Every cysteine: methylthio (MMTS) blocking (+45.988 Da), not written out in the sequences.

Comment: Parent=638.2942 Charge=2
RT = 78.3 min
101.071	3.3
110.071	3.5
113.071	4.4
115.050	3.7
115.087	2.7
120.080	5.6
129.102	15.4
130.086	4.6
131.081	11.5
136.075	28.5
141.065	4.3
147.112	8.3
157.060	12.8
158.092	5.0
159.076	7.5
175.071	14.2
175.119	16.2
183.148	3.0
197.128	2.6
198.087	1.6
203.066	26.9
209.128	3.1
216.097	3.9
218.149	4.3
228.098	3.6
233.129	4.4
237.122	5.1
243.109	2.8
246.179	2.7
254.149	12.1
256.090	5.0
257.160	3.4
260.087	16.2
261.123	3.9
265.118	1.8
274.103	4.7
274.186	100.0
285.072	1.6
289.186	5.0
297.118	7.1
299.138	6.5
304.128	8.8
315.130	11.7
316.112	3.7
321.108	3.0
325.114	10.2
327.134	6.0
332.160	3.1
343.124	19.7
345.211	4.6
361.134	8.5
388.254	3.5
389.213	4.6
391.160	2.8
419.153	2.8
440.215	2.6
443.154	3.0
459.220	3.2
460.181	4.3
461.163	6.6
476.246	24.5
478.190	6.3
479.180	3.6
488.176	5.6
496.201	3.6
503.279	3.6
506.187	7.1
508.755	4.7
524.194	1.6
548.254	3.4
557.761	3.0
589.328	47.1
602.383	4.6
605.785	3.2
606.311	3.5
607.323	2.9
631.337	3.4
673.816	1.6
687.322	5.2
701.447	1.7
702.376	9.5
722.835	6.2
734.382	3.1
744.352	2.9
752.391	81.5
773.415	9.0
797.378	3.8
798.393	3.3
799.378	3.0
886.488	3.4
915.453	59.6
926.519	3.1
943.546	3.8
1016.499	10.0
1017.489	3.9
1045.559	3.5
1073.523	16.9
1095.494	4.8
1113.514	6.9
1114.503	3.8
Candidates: {"SDGTYYLSDVR": 0.99}
Modified residues: none; Molecular formula: C55H82N14O21; Calculated mass: 1274.5779 Da; Error: -3.2 ppm; Matched intensity: 64%; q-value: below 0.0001; Protein: High-affinity glucose transporter HXT2 (HXT2, P23585); Taxon: Saccharomyces cerevisiae; Precursor neutral mass: 1274.574 Da
Fragment matches:
175.119,y1
274.186,y2
389.213,y3
476.246,y4
589.328,y5
752.391,y6
915.453,y7
1016.499,y8
508.755,y8^2
1073.523,y9
203.066,b2
260.087,b3
361.134,b4
524.194,b5
158.092,y1-NH3
257.160,y2-NH3
459.220,y4-NH3
734.382,y6-H2O
343.124,b4-H2O
506.187,b5-H2O
175.071,a2
496.201,a5
131.081,internal GT-CO
141.065,internal GT-H2O
159.076,internal GT
237.122,internal TY-CO
256.090,internal DGT-H2O
265.118,internal TY
274.103,internal DGT
299.138,internal YY-CO
327.134,internal YY
440.215,internal YYL
136.075,Imm-Y

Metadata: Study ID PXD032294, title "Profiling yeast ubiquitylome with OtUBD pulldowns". The material is from Saccharomyces cerevisiae. Sample conditions: material: whole cell lysate, affinity pulldown eluate; medium: YPD; time: mid-exponential phase. Peptides were produced with trypsin as the protease. Spectra from Q Exactive.